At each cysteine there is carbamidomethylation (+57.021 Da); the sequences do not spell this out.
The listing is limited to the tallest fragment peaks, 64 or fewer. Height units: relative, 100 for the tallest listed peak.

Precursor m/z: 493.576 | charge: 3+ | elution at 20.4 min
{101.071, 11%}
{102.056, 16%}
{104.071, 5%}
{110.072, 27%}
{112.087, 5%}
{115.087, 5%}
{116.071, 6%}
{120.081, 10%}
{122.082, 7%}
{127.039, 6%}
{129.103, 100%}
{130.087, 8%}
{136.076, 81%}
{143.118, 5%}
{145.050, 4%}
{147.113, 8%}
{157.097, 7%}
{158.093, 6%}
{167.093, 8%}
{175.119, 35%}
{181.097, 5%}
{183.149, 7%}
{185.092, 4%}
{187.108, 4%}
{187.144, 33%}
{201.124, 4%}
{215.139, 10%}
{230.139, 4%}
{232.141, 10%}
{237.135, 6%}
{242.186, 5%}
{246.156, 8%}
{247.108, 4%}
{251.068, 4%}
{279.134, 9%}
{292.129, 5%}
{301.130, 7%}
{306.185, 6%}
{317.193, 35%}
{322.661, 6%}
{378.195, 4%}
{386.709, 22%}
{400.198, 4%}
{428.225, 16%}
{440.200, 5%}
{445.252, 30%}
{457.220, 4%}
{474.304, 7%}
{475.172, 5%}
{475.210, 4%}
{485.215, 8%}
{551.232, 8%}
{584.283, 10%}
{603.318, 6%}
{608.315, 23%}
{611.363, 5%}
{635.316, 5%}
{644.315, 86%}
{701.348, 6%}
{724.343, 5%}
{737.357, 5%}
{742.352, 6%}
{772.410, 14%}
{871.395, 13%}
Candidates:
  SPYHVSAEYQAAR (99%)
PTMs: none
Elemental formula: C65H95N19O21
Calculated monoisotopic mass: 1477.6950 Da
Intensity explained: 43%
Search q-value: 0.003
Measured neutral mass: 1477.706 Da
Termini: one end was not made by the enzyme
Peak annotations:
{101.071, 11%} (Q immonium)
{102.056, 16%} (E immonium)
{104.071, 5%} (?)
{110.072, 27%} (H immonium)
{112.087, 5%} (R-NH3 immonium)
{115.087, 5%} (?)
{116.071, 6%} (?)
{120.081, 10%} (?)
{122.082, 7%} (?)
{127.039, 6%} (?)
{129.103, 100%} (?)
{130.087, 8%} (?)
{136.076, 81%} (Y immonium)
{143.118, 5%} (?)
{145.050, 4%} (?)
{147.113, 8%} (?)
{157.097, 7%} (a2)
{158.093, 6%} (y1-NH3)
{167.093, 8%} (?)
{175.119, 35%} (y1)
{181.097, 5%} (?)
{183.149, 7%} (?)
{185.092, 4%} (b2)
{187.108, 4%} (?)
{187.144, 33%} (?)
{201.124, 4%} (?)
{215.139, 10%} (?)
{230.139, 4%} (?)
{232.141, 10%} (?)
{237.135, 6%} (?)
{242.186, 5%} (?)
{246.156, 8%} (y2)
{247.108, 4%} (?)
{251.068, 4%} (?)
{279.134, 9%} (?)
{292.129, 5%} (?)
{301.130, 7%} (?)
{306.185, 6%} (?)
{317.193, 35%} (y3)
{322.661, 6%} (?)
{378.195, 4%} (?)
{386.709, 22%} (?)
{400.198, 4%} (int(YHV))
{428.225, 16%} (y4-NH3)
{440.200, 5%} (?)
{445.252, 30%} (y4)
{457.220, 4%} (a4)
{474.304, 7%} (?)
{475.172, 5%} (?)
{475.210, 4%} (?)
{485.215, 8%} (b4)
{551.232, 8%} (?)
{584.283, 10%} (b5)
{603.318, 6%} (?)
{608.315, 23%} (y5)
{611.363, 5%} (?)
{635.316, 5%} (?)
{644.315, 86%} (?)
{701.348, 6%} (?)
{724.343, 5%} (b7-H2O)
{737.357, 5%} (y6)
{742.352, 6%} (b7)
{772.410, 14%} (?)
{871.395, 13%} (b8)

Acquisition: enzyme=trypsin. Spectra were acquired by HCD fragmentation; the instrument was Q Exactive HF.